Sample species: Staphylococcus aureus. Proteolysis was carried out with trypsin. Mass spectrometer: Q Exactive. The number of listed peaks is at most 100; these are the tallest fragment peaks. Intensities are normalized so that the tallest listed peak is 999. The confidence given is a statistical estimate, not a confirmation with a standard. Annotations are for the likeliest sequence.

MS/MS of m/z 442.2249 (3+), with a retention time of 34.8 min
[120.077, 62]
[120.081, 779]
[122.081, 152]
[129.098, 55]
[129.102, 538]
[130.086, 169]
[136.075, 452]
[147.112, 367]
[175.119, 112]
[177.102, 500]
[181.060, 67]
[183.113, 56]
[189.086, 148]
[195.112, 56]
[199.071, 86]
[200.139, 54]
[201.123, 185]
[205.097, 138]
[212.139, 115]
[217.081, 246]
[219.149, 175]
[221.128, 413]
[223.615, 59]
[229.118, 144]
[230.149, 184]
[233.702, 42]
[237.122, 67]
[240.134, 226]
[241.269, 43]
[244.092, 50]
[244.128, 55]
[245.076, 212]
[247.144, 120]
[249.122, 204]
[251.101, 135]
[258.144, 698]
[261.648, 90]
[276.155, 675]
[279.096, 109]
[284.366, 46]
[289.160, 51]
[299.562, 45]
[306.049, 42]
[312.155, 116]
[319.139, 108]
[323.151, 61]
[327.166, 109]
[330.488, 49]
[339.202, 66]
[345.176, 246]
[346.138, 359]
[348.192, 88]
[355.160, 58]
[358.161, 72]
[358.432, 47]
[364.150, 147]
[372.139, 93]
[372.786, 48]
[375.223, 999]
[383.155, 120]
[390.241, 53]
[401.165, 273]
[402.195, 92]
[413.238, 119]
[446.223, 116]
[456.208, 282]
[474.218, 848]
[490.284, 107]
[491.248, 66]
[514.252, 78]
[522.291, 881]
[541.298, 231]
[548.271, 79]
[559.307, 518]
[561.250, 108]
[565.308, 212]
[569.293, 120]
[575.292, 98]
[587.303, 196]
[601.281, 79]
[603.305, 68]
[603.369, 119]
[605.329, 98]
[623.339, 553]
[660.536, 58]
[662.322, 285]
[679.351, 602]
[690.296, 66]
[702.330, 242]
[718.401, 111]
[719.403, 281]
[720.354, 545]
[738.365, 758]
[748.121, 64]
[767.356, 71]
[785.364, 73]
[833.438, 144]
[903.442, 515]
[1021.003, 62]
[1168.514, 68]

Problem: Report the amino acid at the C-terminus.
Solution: K, lysine.

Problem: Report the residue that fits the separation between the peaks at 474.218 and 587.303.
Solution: For a gap of 113.085, the match is leucine or isoleucine (L/I), with residue mass 113.084.

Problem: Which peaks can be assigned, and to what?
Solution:
147.112: y1
276.155: y2
375.223: y3
522.291: y4
261.648: y4++
623.339: y5
738.365: y6
230.149: b2
345.176: b3
474.218: b4
587.303: b5
702.330: b6
402.195: b7++
129.102: y1-H2O
130.086: y1-NH3
258.144: y2-H2O
605.329: y5-H2O
720.354: y6-H2O
833.438: y7-H2O
603.305: y10-H2O++
212.139: b2-H2O
327.166: b3-H2O
456.208: b4-H2O
569.293: b5-H2O
785.364: b7-H2O
446.223: a4
559.307: a5
189.086: internal-DT-CO
199.071: internal-DT-H2O
201.123: internal-ID-CO
217.081: internal-DT
219.149: internal-FV-CO
221.128: internal-TF-CO
229.118: internal-ID
244.128: internal-KD
245.076: internal-DE
247.144: internal-FV
249.122: internal-TF
346.138: internal-DTF-H2O
348.192: internal-TFV
358.161: internal-DEI
364.150: internal-DTF
120.081: imm F

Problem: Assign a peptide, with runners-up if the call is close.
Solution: TKDEIDTFVEK
ID confidence: confident
Lower-ranked matches: none

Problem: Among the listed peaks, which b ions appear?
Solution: b2, b3, b4, b5, b6 and b7.

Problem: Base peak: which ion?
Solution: m/z 375.223 represents y3, namely the last 3 residues (VEK), charge 1+.